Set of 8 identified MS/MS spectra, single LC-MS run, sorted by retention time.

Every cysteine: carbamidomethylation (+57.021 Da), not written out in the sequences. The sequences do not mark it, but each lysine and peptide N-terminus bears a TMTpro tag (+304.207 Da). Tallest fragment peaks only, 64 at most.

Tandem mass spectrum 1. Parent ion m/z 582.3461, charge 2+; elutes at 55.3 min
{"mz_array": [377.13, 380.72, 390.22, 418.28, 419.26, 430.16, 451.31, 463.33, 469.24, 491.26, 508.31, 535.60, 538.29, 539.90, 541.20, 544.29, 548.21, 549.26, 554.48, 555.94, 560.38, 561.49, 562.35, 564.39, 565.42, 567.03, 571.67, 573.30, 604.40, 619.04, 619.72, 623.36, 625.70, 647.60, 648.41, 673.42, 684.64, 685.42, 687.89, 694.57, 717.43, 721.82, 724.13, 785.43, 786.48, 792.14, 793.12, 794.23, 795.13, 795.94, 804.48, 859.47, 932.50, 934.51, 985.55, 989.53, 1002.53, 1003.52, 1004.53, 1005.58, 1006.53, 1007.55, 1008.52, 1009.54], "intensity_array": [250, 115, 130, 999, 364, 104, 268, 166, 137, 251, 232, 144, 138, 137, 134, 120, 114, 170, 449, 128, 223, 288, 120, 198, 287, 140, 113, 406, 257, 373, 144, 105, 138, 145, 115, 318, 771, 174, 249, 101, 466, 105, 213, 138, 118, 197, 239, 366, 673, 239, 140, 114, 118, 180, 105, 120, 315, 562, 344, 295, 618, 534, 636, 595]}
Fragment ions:
  463.33 a1
  491.26 b1
  560.38 y5
  573.30 precursor-H2O^2
  604.40 b2
  673.42 y6
  717.43 b3
  804.48 b4
  932.50 b5
  989.53 b6
Possible identities:
1. WLISQGR (prob. 90%)
Modifications: only the fixed ones
Molecular formula: C47[13C]7H87N13[15N]2O13
Share of listed intensity explained: 15%
Order not fixed by the main ion series: none

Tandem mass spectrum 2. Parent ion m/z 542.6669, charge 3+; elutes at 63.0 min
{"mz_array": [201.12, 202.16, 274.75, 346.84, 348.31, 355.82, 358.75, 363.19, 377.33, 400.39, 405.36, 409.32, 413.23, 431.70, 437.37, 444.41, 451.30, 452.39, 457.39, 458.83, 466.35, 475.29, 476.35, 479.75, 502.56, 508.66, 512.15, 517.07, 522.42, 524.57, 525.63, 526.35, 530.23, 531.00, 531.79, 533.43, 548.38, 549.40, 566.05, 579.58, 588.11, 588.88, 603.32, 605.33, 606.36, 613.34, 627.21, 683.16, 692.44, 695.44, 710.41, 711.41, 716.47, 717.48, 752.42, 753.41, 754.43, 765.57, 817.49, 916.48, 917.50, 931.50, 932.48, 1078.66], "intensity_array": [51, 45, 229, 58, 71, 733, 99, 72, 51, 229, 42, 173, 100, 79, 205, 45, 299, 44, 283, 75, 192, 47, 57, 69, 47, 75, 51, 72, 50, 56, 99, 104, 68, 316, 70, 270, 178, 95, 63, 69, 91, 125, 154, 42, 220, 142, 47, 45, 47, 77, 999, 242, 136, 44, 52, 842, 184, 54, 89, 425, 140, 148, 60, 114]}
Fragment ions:
  274.75 y2^2
  348.31 y3^2
  358.75 b4^2
  400.39 b5-H2O^2
  405.36 y4^2
  409.32 b5^2
  451.30 y1
  452.39 y1 13C
  457.39 b6-H2O^2 or b2-H2O
  466.35 b6^2
  475.29 b2
  531.00 b7-H2O^2
  548.38 y2
  695.44 y3
  716.47 b4
  717.48 b4 13C
  817.49 b5
  931.50 b6
  932.48 b6 13C
  1078.66 b7
Possible identities:
1. VAQLTNFPK (prob. 99%)
Modifications: only the fixed ones
Molecular formula: C63[13C]14H126N14[15N]4O19
Share of listed intensity explained: 30%
Order not fixed by the main ion series: V1-A2, Q3-L4

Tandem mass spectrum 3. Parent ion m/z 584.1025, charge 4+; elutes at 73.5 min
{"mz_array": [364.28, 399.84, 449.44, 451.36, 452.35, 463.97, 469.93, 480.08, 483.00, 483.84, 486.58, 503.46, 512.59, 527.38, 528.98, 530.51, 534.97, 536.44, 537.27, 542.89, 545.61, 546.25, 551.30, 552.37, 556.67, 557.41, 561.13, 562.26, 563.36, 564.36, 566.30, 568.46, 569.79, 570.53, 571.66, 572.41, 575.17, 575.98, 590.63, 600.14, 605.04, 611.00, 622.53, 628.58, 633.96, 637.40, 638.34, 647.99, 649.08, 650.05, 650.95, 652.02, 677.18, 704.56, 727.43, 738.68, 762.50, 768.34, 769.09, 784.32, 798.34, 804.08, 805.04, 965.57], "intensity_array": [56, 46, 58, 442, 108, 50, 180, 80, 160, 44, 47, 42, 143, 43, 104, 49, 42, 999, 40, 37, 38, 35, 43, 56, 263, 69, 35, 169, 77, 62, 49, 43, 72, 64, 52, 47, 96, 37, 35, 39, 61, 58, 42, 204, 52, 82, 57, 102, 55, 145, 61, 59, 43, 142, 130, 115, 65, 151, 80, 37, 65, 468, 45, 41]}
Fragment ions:
  451.36 y1
  452.35 y1 13C
  562.26 y2-H2O
  647.99 b6^2
  704.56 b7^2
  727.43 y3
  768.34 b8^2
  804.08 b9^2
Possible identities:
1. KISLEDIQAFEK (prob. 98%)
Modifications: only the fixed ones
Molecular formula: C88[13C]21H180N18[15N]6O30
Share of listed intensity explained: 26%
Order not fixed by the main ion series: K1-D6, F10-E11

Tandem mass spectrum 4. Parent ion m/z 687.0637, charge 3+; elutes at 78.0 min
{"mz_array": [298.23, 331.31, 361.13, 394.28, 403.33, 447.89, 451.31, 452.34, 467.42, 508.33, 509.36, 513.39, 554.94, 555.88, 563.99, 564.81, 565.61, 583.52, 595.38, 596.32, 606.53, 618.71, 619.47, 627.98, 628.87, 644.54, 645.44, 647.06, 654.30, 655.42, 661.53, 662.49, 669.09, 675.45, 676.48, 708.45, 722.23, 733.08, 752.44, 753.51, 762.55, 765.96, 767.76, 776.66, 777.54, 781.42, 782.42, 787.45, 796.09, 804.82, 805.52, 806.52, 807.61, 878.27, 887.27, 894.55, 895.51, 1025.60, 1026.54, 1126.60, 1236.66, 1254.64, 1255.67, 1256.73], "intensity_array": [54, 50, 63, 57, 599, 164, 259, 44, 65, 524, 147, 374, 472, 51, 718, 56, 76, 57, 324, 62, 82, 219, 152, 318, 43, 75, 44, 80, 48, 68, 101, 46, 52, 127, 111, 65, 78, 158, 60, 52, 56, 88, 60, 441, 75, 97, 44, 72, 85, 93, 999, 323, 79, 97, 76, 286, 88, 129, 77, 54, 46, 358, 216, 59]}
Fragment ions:
  298.23 y3^2
  403.33 y5^2
  447.89 b5^2
  451.31 y1
  452.34 y1 13C
  467.42 y6^2
  508.33 y2
  509.36 y2 13C
  513.39 b6^2
  554.94 b7-H2O^2
  563.99 b7^2
  583.52 y8^2
  595.38 y3
  596.32 y3 13C
  627.98 b8^2
  708.45 y4
  733.08 b10^2
  776.66 b11^2
  781.42 b4
  782.42 b4 13C
  787.45 y5-H2O
  796.09 b12-H2O^2
  804.82 b12^2
  805.52 y5
  806.52 y5 13C
  894.55 b5
  895.51 b5 13C
  1025.60 b6
  1026.54 b6 13C
  1126.60 b7
  1236.66 b8-H2O
  1254.64 b8
  1255.67 b8 13C
Possible identities:
1. VDVYIMTQPLSGK (prob. 99%)
Modifications: only the fixed ones
Molecular formula: C81[13C]14H157N17[15N]4O26S
Share of listed intensity explained: 77%
Order not fixed by the main ion series: V1-Y4

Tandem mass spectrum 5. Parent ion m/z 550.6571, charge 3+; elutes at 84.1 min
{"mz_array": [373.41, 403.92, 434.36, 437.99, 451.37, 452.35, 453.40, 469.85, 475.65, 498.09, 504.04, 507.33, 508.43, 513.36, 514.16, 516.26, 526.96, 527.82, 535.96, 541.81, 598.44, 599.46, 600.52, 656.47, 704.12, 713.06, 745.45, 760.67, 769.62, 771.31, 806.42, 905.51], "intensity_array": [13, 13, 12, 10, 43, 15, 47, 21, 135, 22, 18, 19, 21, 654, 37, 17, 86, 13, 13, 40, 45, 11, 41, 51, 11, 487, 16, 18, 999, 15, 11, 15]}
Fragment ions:
  451.37 y1
  452.35 y1 13C
  453.40 b5^2
  526.96 b6^2
  598.44 y2
  599.46 y2 13C
  600.52 b7^2
Possible identities:
1. MQIEVFFK (prob. 90%)
Modifications: only the fixed ones
Molecular formula: C66[13C]14H126N12[15N]4O18S
Share of listed intensity explained: 10%
Order not fixed by the main ion series: M1-V5

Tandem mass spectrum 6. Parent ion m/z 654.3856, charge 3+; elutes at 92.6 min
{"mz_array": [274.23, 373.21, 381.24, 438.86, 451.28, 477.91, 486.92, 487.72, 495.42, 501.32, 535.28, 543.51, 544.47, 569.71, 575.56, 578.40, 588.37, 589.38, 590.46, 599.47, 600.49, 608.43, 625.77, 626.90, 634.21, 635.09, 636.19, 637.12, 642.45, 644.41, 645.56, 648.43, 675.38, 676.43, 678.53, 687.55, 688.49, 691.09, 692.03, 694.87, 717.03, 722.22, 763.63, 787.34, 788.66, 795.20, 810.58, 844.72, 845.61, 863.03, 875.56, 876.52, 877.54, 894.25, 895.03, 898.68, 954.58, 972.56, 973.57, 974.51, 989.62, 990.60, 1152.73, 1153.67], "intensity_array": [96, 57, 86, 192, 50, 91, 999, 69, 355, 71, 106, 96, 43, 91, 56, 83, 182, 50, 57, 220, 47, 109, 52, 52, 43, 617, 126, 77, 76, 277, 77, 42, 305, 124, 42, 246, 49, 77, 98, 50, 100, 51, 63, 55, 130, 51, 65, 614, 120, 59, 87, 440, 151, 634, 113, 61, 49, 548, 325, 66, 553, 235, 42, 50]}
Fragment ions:
  274.23 y2
  373.21 y3
  381.24 b4^2
  477.91 y9-H2O^2
  486.92 y9^2
  495.42 b6^2
  501.32 y4
  535.28 b2
  543.51 y10^2
  578.40 b8-H2O^2
  588.37 y5
  589.38 y5 13C
  635.09 b9-H2O^2
  648.43 b3
  675.38 y6
  676.43 y6 13C
  678.53 b10-H2O^2
  687.55 b10^2
  763.63 y14^2
  795.20 b12^2
  844.72 b13^2
  875.56 y8
  876.52 b5
  877.54 b5 13C
  894.25 b14^2
  954.58 y9-H2O
  972.56 y9
  973.57 y9 13C
  989.62 b6
  990.60 b6 13C
Possible identities:
1. MVLLDLPSISSQVVR (prob. 99%)
Modifications: only the fixed ones
Molecular formula: C81[13C]7H154N20[15N]2O25S
Share of listed intensity explained: 72%
Order not fixed by the main ion series: S8-I9

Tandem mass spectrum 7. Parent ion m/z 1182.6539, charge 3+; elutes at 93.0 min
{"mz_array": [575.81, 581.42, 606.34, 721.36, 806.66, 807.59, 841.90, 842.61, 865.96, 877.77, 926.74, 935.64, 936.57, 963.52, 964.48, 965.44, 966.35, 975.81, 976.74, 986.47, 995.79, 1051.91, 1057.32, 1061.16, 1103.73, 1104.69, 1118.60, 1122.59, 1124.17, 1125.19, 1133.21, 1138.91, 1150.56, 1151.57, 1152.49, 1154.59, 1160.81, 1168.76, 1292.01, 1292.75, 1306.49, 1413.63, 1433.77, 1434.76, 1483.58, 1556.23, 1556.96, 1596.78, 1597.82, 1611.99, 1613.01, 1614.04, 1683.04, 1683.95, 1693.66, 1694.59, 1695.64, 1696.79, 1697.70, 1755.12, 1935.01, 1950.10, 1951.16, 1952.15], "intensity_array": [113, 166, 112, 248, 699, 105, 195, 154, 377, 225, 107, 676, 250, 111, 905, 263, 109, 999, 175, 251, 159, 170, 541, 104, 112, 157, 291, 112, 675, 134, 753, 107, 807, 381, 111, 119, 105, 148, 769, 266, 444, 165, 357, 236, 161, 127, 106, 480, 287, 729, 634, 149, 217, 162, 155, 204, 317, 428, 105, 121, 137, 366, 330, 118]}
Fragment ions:
  575.81 b7^2
  581.42 y5
  606.34 b3
  721.36 b4
  806.66 y12^2
  841.90 y13^2
  877.77 y14^2
  935.64 y9
  936.57 y9 13C
  964.48 b6
  965.44 b6 13C
  975.81 y16^2
  1057.32 y17^2
  1122.59 a7
  1150.56 b7
  1151.57 b7 13C
  1292.01 y21^2
  1306.49 b18^2
  1413.63 y23^2
  1433.77 b21^2 or b10
  1483.58 b22^2
  1556.23 y26^2
  1596.78 b11
  1597.82 b11 13C
  1611.99 y12
  1613.01 y12 13C
  1683.04 y13
  1683.95 y13 13C
  1935.01 b15
  1950.10 y16
  1951.16 y16 13C
Possible identities:
1. MAVDQDWPSVYPVAAPFKPSAVPLPVR (prob. 99%)
Modifications: only the fixed ones
Molecular formula: C154[13C]14H259N35[15N]4O42S
Share of listed intensity explained: 64%
Order not fixed by the main ion series: A2-V3, Q5-D6, P8-V10, P12-V13, P16-K18, P19-V22, P23-R27

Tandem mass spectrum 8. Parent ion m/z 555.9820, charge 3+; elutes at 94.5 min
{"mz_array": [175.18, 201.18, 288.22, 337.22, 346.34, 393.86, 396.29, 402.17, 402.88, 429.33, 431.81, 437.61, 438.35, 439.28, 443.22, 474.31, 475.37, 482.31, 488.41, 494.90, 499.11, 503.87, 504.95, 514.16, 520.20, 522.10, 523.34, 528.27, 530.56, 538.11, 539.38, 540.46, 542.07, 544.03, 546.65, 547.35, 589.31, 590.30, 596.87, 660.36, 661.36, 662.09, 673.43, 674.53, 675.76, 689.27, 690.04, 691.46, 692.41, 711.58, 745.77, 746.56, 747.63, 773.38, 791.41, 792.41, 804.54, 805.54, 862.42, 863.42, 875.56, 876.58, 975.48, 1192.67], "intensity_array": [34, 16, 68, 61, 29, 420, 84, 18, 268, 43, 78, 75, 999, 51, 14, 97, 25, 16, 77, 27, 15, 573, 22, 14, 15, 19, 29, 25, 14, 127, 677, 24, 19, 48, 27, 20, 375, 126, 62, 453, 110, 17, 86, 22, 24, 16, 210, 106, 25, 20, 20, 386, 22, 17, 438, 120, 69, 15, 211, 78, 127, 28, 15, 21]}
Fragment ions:
  175.18 y1
  288.22 y2
  396.29 y6^2
  402.88 b5^2
  429.33 b6-H2O^2
  431.81 y7^2
  438.35 b6^2
  474.31 y3
  475.37 y3 13C
  488.41 y8^2
  494.90 b7-H2O^2
  503.87 b7^2
  589.31 y4
  596.87 b9^2
  660.36 y5
  661.36 y5 13C
  673.43 b4-H2O
  674.53 b4-H2O 13C
  690.04 b10^2
  691.46 b4
  692.41 b4 13C
  746.56 b11^2
  791.41 y6
  792.41 y6 13C
  804.54 b5
  805.54 b5 13C
  862.42 y7
  863.42 y7 13C
  875.56 b6
  876.58 b6 13C
  975.48 y8
  1192.67 b9
Possible identities:
1. ATLTLAMADWLR (prob. 99%)
Modifications: only the fixed ones
Molecular formula: C69[13C]7H125N17[15N]2O20S
Share of listed intensity explained: 72%
Order not fixed by the main ion series: A1-T4

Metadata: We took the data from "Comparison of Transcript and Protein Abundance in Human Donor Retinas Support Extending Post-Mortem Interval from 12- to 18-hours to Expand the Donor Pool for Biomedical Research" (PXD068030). The sample was obtained from Homo sapiens. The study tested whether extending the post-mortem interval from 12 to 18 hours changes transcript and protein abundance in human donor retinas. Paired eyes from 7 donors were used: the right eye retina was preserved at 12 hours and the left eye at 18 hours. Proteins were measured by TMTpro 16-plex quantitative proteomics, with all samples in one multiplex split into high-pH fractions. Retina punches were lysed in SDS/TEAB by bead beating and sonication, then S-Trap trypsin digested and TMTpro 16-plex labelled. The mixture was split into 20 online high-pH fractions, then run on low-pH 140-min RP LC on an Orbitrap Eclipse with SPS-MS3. Experimental condition: material: retina (macular punch inferior to fovea); mixed in multiplex: post-mortem interval 12 h and 18 h, 7 donors; fraction: high pH fraction 33% acetonitrile. Protease: trypsin. Tandem mass spectra were obtained on Orbitrap Eclipse by means of CID fragmentation. Low-resolution MS/MS; allow 0.5 m/z on fragment masses.